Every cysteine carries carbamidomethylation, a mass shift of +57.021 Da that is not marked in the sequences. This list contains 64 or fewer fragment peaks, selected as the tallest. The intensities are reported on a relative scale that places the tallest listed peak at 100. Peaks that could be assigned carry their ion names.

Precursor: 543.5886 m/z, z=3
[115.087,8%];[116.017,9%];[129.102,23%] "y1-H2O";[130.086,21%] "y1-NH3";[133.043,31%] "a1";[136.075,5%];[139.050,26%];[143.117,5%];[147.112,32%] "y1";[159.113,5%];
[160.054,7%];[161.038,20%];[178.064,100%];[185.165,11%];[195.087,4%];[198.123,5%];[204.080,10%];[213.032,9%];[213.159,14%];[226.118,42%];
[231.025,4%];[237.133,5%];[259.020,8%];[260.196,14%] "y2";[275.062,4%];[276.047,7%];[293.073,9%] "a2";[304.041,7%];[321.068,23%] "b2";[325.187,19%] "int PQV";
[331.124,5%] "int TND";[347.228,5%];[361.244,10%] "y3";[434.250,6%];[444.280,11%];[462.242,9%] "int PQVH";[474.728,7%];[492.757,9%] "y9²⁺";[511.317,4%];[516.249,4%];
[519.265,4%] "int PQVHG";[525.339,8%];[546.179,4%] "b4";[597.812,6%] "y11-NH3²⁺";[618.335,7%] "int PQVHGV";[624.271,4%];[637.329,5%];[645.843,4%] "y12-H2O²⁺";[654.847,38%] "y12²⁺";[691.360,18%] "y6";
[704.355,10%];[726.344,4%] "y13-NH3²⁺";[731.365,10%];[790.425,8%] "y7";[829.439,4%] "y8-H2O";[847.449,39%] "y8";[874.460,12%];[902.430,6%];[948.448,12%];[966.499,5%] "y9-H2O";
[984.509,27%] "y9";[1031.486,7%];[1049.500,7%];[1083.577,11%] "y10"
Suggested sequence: CCPQVHGVTNDTIK (prob. 99%)
Formula: C66H109N21O23S2; Calculated mass: 1627.7447 Da; Bond coverage: 9 of 13; Organism: Sparus aurata; Neutral mass: 1627.744 Da; Order not shown by the fragments: P3-Q4, T9-D11

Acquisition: This one is from Sparus aurata. The peptides result from digestion with trypsin. Data acquired on Q Exactive.